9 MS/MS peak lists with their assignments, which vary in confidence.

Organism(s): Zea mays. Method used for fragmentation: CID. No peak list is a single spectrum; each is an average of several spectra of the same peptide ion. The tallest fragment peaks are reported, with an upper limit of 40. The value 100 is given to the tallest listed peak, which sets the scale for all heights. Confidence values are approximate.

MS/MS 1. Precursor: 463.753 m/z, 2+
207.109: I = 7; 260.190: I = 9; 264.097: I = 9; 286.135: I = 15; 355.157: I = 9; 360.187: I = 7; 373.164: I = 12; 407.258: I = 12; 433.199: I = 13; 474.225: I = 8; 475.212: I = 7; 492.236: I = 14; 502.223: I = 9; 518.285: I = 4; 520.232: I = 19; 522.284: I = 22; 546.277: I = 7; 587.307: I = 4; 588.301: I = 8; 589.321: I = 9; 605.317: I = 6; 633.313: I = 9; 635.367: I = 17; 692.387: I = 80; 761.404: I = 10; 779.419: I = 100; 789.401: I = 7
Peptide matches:
1. FSGLDFLK [99%]
Chemical formula: C45H67N9O12 | Bonds covered: 6 of 7
Assigned peaks:
m/z 207.11: a2+
m/z 260.19: y2+
m/z 286.14: int(GLD)
m/z 373.16: int(SGLD)
m/z 407.26: y3+
m/z 433.20: int(GLDF)
m/z 492.24: a5+
m/z 502.22: b5-H2O+
m/z 520.23: b5+
m/z 522.28: y4+
m/z 635.37: y5+
m/z 692.39: y6+
m/z 761.40: y7-H2O+
m/z 779.42: y7+

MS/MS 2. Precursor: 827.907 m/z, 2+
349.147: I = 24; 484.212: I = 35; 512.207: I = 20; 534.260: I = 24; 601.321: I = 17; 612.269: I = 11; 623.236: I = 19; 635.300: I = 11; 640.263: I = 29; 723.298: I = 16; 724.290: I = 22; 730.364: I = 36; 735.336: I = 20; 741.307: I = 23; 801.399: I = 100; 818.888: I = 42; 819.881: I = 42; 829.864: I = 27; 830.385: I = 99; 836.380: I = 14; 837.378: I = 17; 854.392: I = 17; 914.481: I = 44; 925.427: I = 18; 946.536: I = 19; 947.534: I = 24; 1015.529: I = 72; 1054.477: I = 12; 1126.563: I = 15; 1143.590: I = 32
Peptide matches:
1. FSNYQTLAEQQTPK [99%]
Chemical formula: C73H111N19O25 | Bonds covered: 7 of 13
Assigned peaks:
m/z 349.15: b3+
m/z 484.21: a4+
m/z 512.21: b4+
m/z 601.32: y5+
m/z 612.27: a5+
m/z 623.24: b5-NH3+
m/z 640.26: b5+
m/z 723.30: b6-H2O+
m/z 724.29: b6-NH3+
m/z 730.36: y6+
m/z 741.31: b6+
m/z 801.40: y7+
m/z 818.89: p-H2O++
m/z 836.38: b7-H2O+
m/z 854.39: b7+
m/z 914.48: y8+
m/z 925.43: b8+
m/z 1015.53: y9+
m/z 1054.48: b9+
m/z 1126.56: y10-NH3+
m/z 1143.59: y10+

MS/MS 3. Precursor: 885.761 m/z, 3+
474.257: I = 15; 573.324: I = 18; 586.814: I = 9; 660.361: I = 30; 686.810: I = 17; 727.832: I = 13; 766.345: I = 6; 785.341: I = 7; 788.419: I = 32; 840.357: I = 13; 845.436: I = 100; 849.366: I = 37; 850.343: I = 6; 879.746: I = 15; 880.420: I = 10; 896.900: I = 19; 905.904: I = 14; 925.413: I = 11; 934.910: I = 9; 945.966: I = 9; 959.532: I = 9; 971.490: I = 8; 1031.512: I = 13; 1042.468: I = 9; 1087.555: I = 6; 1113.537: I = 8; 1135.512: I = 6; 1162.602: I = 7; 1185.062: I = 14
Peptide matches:
1. ESASGYGLFHAYGIDEIGQSVEAVR [90%]
Chemical formula: C117H175N31O40 | Bonds covered: 8 of 24
Assigned peaks:
m/z 474.26: y4+
m/z 573.32: y5+
m/z 660.36: y6+
m/z 788.42: y7+
m/z 840.36: b16-H2O++
m/z 845.44: y8+
m/z 849.37: b16++
m/z 879.75: p-H2O+++
m/z 896.90: b17-H2O++
m/z 905.90: b17++
m/z 925.41: b18-H2O++
m/z 945.97: y17++
m/z 1087.56: y10+

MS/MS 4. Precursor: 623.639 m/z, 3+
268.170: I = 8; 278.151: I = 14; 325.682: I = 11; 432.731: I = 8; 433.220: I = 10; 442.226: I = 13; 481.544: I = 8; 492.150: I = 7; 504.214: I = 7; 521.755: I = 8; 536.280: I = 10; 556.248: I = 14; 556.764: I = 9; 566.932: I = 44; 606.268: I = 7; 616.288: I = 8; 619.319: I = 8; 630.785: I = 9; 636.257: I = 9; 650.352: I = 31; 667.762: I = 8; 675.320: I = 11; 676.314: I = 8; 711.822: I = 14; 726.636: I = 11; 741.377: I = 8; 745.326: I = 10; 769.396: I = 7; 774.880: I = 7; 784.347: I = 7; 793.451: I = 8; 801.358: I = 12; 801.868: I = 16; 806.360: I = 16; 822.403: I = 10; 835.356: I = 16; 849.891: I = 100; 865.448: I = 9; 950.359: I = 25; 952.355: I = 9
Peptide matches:
1. GLPIRPGEVDC(cam)SFYMK [90%]
Chemical formula: C83H129N21O24S2 | Bonds covered: 6 of 15
Assigned peaks:
m/z 268.17: b3+
m/z 278.15: y2+
m/z 566.93: y14+++
m/z 650.35: int(PIRPGE)
m/z 675.32: y5+
m/z 676.31: y5+ isotope
m/z 801.36: y13++
m/z 801.87: y13++ isotope
m/z 835.36: y6+
m/z 849.89: y14++
m/z 950.36: y7+

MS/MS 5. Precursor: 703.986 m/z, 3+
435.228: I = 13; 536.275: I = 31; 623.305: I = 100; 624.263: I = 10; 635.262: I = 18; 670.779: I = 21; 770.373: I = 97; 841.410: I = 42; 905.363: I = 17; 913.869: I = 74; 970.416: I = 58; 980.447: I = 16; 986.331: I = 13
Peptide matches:
1. GLIGSNHDWC(cam)EAFSTYPR [90%]
Chemical formula: C93H132N26O29S | Bonds covered: 8 of 17
Assigned peaks:
m/z 435.23: y3+
m/z 536.28: y4+
m/z 623.31: y5+
m/z 635.26: b11++
m/z 670.78: b12++
m/z 770.37: y6+
m/z 841.41: y7+
m/z 905.36: y15-NH3++
m/z 913.87: y15++
m/z 970.42: y16++
m/z 980.45: b9+

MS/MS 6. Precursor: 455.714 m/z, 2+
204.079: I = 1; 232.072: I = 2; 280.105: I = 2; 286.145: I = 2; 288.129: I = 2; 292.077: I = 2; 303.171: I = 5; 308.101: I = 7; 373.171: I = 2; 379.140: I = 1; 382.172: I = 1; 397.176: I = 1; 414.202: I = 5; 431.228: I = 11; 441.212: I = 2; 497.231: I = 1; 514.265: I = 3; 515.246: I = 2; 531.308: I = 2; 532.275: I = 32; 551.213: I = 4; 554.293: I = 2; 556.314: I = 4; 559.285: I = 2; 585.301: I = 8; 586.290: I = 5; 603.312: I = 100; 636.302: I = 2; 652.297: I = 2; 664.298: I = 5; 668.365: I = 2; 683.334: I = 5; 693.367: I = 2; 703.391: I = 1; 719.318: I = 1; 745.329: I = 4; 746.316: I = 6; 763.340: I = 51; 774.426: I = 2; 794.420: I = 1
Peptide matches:
1. FC(cam)ATQGAR [99%]
Chemical formula: C37H59N13O12S | Bonds covered: 5 of 7
Assigned peaks:
m/z 204.08: int(C(cam)A-CO)
m/z 232.07: int(C(cam)A)
m/z 280.11: a2+
m/z 286.15: y3-NH3+
m/z 303.17: y3+
m/z 308.10: b2+
m/z 373.17: y7-H2O++
m/z 379.14: b3+
m/z 382.17: y7++
m/z 414.20: y4-NH3+
m/z 431.23: y4+
m/z 514.27: y5-H2O+
m/z 515.25: y5-NH3+
m/z 532.28: y5+
m/z 585.30: y6-H2O+
m/z 586.29: y6-NH3+
m/z 603.31: y6+
m/z 745.33: y7-H2O+
m/z 746.32: y7-NH3+
m/z 763.34: y7+

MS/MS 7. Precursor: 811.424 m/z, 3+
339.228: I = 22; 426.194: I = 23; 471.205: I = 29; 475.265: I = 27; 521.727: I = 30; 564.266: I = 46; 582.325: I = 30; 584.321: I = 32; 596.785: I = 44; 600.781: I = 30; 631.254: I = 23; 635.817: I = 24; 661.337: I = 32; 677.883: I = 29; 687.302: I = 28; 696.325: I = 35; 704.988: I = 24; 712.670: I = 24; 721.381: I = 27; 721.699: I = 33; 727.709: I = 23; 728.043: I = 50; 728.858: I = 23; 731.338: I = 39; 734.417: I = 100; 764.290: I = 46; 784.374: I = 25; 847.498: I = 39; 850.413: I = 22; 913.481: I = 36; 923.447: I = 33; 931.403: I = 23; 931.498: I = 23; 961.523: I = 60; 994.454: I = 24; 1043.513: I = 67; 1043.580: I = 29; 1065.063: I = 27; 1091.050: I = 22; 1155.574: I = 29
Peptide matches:
1. FSPQEAAQALNQSVNLFLEIGR [60%]
2. none of these [40%]
Assigned peaks:
m/z 426.19: int(PQEA)
m/z 731.34: b7+
m/z 734.42: y6+
m/z 847.50: y7+
m/z 913.48: y17-H2O++
m/z 961.52: y8+
m/z 1043.51: b10+
m/z 1043.58: y9-NH3+
m/z 1091.05: y20-NH3++

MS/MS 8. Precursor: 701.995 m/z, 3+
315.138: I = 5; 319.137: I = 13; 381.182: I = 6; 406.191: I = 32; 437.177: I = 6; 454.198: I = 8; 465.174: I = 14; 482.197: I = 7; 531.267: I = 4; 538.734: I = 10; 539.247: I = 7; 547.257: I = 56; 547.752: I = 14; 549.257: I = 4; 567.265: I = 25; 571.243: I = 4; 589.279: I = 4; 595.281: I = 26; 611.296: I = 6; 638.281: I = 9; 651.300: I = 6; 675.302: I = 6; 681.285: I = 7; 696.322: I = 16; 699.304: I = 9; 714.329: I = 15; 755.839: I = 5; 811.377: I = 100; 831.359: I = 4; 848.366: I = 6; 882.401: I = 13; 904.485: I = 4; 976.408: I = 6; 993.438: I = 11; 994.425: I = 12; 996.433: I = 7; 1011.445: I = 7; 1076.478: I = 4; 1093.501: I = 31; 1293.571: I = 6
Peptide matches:
1. GNFYLTWEPGQPFWQPH [99%]
Chemical formula: C103H130N24O25 | Bonds covered: 10 of 16
Assigned peaks:
m/z 315.14: int(WQ)
m/z 319.14: b3+
m/z 381.18: y3+
m/z 406.19: y6++
m/z 454.20: a4+
m/z 465.17: b4-NH3+
m/z 482.20: b4+
m/z 538.73: y9-NH3++
m/z 547.26: y9++
m/z 547.75: y9++ isotope
m/z 549.26: y4-H2O+
m/z 567.27: y4+
m/z 595.28: b5+
m/z 696.32: b6+
m/z 714.33: y5+
m/z 811.38: y6+
m/z 882.40: b7+
m/z 993.44: b8-H2O+
m/z 994.43: b8-NH3+
m/z 1011.45: b8+
m/z 1076.48: y9-NH3+
m/z 1093.50: y9+
m/z 1293.57: b11+

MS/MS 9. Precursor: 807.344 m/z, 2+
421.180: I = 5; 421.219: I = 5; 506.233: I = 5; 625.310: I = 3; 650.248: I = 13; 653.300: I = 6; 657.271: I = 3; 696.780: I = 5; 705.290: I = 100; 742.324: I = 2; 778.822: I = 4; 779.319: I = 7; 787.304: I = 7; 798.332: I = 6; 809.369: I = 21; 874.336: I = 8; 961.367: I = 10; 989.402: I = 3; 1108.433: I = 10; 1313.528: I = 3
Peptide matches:
1. GFPGFFSSHGGDMDR [99%]
Chemical formula: C71H96N20O22S | Bonds covered: 8 of 14
Assigned peaks:
m/z 421.18: y3+
m/z 506.23: b5+
m/z 625.31: a6+
m/z 650.25: y6+
m/z 653.30: b6+
m/z 696.78: y13-NH3++
m/z 705.29: y13++
m/z 778.82: y14++
m/z 779.32: y14++ isotope
m/z 787.30: y7+
m/z 798.33: p-H2O++
m/z 874.34: y8+
m/z 961.37: y9+
m/z 1108.43: y10+